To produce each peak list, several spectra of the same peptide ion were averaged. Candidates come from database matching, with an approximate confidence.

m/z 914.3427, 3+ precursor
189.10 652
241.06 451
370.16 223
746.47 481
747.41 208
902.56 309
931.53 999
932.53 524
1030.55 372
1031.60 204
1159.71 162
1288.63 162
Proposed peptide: S(ph)EEEEESS(ph)EEQEEVGQGYHTIR (20%); else S(ph)EEEEES(ph)SEEQEEVGQGYHTIR (20%); else SEEEEES(ph)S(ph)EEQEEVGQGYHTIR (20%)
Same sequence; the site is what is uncertain.
Peak labels (best match): 931.53 (y8), 932.53 (y8 iso1), 746.47 (y6), 1030.55 (y9), 747.41 (y6 iso1), 1031.60 (y9 iso1), 1159.71 (y10), 1288.63 (y11)

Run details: The sample was prepared from Zea mays. Precursors were fragmented using HCD. Fragment masses are of low resolution, good to about 0.5 m/z.